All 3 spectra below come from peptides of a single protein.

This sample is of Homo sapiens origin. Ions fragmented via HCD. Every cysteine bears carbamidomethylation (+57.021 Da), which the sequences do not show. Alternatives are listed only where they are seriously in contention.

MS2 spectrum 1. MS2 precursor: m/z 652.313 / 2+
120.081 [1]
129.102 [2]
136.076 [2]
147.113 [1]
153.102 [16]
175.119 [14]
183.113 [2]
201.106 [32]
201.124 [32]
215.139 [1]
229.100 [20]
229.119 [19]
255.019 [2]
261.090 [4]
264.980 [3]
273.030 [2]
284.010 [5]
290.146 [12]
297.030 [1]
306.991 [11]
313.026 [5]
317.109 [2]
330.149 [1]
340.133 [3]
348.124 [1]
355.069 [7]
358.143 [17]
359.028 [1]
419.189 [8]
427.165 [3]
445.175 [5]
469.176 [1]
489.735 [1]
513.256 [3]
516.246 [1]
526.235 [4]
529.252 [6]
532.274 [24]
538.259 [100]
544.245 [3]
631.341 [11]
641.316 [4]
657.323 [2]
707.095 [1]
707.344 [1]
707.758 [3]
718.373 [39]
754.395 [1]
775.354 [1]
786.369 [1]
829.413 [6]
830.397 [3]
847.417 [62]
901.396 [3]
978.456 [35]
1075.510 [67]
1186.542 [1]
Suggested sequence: VEPMESVLEDR (confidence 99%)
What each peak is: y1 (175.119), y2 (290.146), y3 (419.189), y4 (532.274), y5 (631.341), y6 (718.373), y7 (847.417), y8 (978.456), y8^2+ (489.735), y9 (1075.510), y9^2+ (538.259), b2 (229.119), y7-H2O (829.413), y7-NH3 (830.397), y9-H2O^2+ (529.252), y10-H2O (1186.542), a2 (201.124), int. PM-CO (201.106), int. PM (229.100), int. ME (261.090), int. EPM-H2O (340.133), int. MES (348.124), int. EPM (358.143), int. PMES (445.175), int. PMESV (544.245)

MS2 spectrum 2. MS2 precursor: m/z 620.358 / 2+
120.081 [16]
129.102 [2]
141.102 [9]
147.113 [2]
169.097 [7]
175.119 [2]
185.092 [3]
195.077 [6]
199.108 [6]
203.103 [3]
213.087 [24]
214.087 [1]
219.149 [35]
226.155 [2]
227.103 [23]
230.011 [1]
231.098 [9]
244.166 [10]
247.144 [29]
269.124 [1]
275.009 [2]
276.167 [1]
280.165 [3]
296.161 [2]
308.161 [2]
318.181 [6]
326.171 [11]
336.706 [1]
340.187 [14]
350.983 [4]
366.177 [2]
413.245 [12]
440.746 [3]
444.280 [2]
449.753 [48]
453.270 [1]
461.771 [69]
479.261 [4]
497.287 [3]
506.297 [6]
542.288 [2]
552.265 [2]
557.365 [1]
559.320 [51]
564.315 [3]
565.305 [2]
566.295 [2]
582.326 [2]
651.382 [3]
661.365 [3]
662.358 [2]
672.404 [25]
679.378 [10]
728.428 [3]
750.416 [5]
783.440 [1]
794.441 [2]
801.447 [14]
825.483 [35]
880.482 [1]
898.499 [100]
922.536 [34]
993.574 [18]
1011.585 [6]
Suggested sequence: FVAPPGNISLPK (confidence 99%)
What each peak is: y1 (147.113), y2 (244.166), y4 (444.280), y5 (557.365), y7 (728.428), y8 (825.483), y8^2+ (413.245), y9 (922.536), y9^2+ (461.771), y10 (993.574), y10^2+ (497.287), b2 (247.144), b3 (318.181), y1-H2O (129.102), y2-H2O (226.155), a2 (219.149), int. PGN (269.124), int. PPGN (366.177), int. PPGNI (479.261), int. PPGNIS (566.295), int. PGNISL (582.326), F immonium (120.081)
Further peaks fit a co-eluting peptide: ETLPELPSVTR, 2+, precursor 621.34. Ions: y1 (175.119), b2 (231.098), y2 (276.167), y5 (559.320), y6 (672.404), y7 (801.447), y8 (898.499), y9 (1011.585)

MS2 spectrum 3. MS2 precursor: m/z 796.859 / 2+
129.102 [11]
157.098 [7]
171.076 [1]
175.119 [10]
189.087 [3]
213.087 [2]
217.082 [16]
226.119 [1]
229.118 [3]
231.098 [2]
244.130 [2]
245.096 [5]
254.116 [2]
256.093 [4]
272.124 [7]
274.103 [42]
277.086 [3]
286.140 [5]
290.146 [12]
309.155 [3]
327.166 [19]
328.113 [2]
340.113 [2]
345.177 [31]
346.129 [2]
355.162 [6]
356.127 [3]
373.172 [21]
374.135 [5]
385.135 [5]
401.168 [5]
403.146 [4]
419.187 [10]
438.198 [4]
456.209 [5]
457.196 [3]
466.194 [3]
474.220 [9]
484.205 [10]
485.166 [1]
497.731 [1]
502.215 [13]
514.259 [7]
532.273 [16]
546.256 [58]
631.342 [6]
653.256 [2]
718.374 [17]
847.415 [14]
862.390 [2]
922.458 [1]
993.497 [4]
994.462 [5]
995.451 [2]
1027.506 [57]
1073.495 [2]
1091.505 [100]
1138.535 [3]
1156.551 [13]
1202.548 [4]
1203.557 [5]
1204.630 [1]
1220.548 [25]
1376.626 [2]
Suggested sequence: TDGVEPM[Oxidation]ESVLEDR (confidence 99%)
What each peak is: y1 (175.119), y2 (290.146), y3 (419.187), y4 (532.273), y5 (631.342), y6 (718.374), y7 (847.415), y8^2+ (497.731), y9 (1091.505), y9^2+ (546.256), y10 (1220.548), y12 (1376.626), b2 (217.082), b3 (274.103), b4 (373.172), b5 (502.215), y4-H2O (514.259), y9-CH4SO (1027.506), y9-H2O (1073.495), y10-CH4SO (1156.551), y10-H2O (1202.548), b3-H2O (256.093), b4-H2O (355.162), b5-H2O (484.205), a2 (189.087), a4 (345.177), a5 (474.220), int. GV-CO (129.102), int. GV (157.098), int. VE (229.118), int. PM[Oxidation] (245.096), int. DGV (272.124), int. M[Oxidation]E (277.086), int. GVE (286.140), int. DGVE (401.168), y10-H2O 13C (1203.557)

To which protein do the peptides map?
Glutamyl-tRNA(Gln) amidotransferase subunit C, mitochondrial (GATC, O43716).

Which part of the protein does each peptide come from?
TDGVEPMESVLEDR (72-85), VEPMESVLEDR (75-85), FVAPPGNISLPK (115-126).

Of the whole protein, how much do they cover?
26 of 136 amino acid residues (19%).